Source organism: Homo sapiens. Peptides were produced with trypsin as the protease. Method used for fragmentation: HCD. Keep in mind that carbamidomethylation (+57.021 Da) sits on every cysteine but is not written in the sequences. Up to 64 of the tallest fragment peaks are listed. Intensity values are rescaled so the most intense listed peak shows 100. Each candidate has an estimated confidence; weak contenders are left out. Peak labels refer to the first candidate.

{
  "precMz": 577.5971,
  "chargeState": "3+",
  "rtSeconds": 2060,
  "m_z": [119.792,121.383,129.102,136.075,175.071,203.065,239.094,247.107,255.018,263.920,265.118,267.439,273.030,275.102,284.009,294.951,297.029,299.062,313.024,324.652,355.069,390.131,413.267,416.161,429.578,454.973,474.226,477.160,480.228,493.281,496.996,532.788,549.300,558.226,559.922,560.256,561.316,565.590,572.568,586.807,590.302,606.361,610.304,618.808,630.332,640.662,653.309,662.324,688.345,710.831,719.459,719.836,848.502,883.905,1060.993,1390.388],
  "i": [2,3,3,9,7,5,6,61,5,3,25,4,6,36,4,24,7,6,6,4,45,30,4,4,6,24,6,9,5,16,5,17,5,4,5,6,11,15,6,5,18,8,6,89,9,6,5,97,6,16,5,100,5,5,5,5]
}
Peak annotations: 493.28 (y4), 606.36 (y5 +I), 719.46 (y6 +I), 848.50 (y7 +E), 532.79 (y9++ +TD), 590.30 (y10++ +D), 618.81 (y11++ +G), 662.32 (y12++ +S), 719.84 (y13++ +D), 480.23 (y13+++), 129.10 (y1-H2O), 610.30 (y11-NH3++), 630.33 (y12-CH4SO++), 653.31 (y12-H2O++), 710.83 (y13-H2O++), 275.10 (b2-H2O), 390.13 (b3-H2O), 477.16 (b4-H2O), 265.12 (a2), 175.07 (int(DS-CO)), 203.07 (int(DS)), 136.08 (immonium Y)
Match: EYDSGDTDEIIAM[Oxidation]KK (99%)
Modifications: oxidation on M13; Calculated mass: 1729.7716 Da; Error: -1.3 ppm; Matched intensity: 62%; Bond coverage: 9 of 14; Organism: Homo sapiens; Observed mass: 1729.769 Da; Order not shown by the fragments: E1-Y2, T7-D8, A12-K15